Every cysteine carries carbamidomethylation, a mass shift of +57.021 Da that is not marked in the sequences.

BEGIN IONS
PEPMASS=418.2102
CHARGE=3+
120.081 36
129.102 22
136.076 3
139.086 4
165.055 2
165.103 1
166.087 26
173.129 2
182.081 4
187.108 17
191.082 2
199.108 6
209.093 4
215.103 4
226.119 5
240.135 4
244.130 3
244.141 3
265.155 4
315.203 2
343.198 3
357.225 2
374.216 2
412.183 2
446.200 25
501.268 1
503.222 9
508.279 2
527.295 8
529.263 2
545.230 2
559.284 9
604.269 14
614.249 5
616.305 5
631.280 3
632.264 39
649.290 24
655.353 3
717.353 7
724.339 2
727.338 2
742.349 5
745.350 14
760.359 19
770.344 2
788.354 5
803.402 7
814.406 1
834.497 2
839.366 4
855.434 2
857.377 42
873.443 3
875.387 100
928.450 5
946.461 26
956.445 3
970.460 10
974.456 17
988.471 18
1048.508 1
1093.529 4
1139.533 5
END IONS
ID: ISRSDGEKDVF
Estimated confidence: very high
Molecular formula: C53H85N15O20 | Calculated mass: 1251.6095 Da | Matched intensity: 28% | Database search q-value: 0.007 | Protein match: CSD domain-containing protein (cey-3, P91398) | Protein's organism: Caenorhabditis elegans | Neutral mass: 1251.609 Da
Assignments:
- 120.081: F immonium
- 166.087: y1
- 446.200: internal SRSD
- 988.471: b9
- 745.350: b7
- 970.460: b9-H2O
- 559.284: b5
- 717.353: a7
- 1139.533: y10
- 616.305: b6
- 265.155: y2
- 873.443: b8
- 343.198: internal KDV
- 508.279: y4
- 173.129: a2
- 357.225: b3
- 855.434: b8-H2O
- 727.338: b7-H2O

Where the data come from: The sample was sourced from Caenorhabditis elegans. Meiotic nuclei isolated from young adults; anti-HA immunoprecipitation of SYP-4::HA, SDS-PAGE, in-gel trypsin or chymotrypsin digestion; nanoLC C18 (HSS T3) coupled to Orbitrap Fusion Lumos, positive mode, data-dependent MS/MS; Mascot search with phospho (STY). Experimental condition: strain: syp-4::ha(ie29); gfp::cosa-1(meIs8); genotype: HA-tagged SYP-4, GFP-tagged COSA-1; material: meiotic nuclei from germline; time: young adult (48 hours after L1); medium: peptone-enriched nematode growth medium with E. coli OP50; treatment: bait: anti-HA antibody (SYP-4::HA); extract: anti-HA immunoprecipitation, in-gel digestion. enzyme=chymotrypsin.